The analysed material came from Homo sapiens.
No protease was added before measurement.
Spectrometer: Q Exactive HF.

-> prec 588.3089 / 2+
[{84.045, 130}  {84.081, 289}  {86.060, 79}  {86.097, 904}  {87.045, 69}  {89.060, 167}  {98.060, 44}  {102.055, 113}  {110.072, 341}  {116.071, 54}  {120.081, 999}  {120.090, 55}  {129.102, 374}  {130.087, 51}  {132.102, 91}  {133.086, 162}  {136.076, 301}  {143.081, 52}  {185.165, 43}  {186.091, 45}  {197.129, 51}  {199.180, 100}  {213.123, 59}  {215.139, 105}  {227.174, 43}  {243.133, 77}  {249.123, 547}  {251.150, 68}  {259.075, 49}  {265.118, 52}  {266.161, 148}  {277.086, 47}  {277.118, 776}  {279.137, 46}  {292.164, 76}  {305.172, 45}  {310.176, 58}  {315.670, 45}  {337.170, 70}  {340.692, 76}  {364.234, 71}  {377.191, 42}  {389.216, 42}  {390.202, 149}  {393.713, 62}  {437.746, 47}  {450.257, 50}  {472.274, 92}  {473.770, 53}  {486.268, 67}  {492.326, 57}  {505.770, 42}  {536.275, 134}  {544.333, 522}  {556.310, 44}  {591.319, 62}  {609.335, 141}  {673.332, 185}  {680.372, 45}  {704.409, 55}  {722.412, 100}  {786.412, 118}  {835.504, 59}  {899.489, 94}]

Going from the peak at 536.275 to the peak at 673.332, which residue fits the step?
Gap of 137.057 observed, consistent with residue mass 137.059 for histidine (H).

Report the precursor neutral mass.
1174.603 Da, obtained as 2 × (m/z − 1.00728).

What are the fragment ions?
120.08 imm(F); 86.10 imm(L/I); 277.12 b2; 249.12 a2; 110.07 imm(H); 84.08 imm(K-NH3); 673.33 y5; 390.20 b3; 266.16 int(HK); 609.34 y5-CH4SO; 536.28 y4; 84.05 imm(E-H2O); 786.41 y6; 102.06 imm(E); 215.14 y2-CH4SO; 199.18 int(LL-CO); 472.27 y4-CH4SO; 132.10 y1; 243.13 int(EL); 364.23 int(LLH); 337.17 y5 2+; 251.15 int(LH); 393.71 y6 2+; 835.50 y7-CH4SO; 492.33 int(LLHK); 450.26 y7 2+; 259.08 int(EM(+15.99)-H2O); 277.09 int(EM(+15.99)); 279.14 y2; 305.17 y5-CH4SO 2+; 556.31 precursor-CH4SO 2+; 227.17 int(LL); 505.77 y8-H2O 2+

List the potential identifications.
FELLHKEM(+15.99)L - 0.99

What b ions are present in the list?
b2 and b3.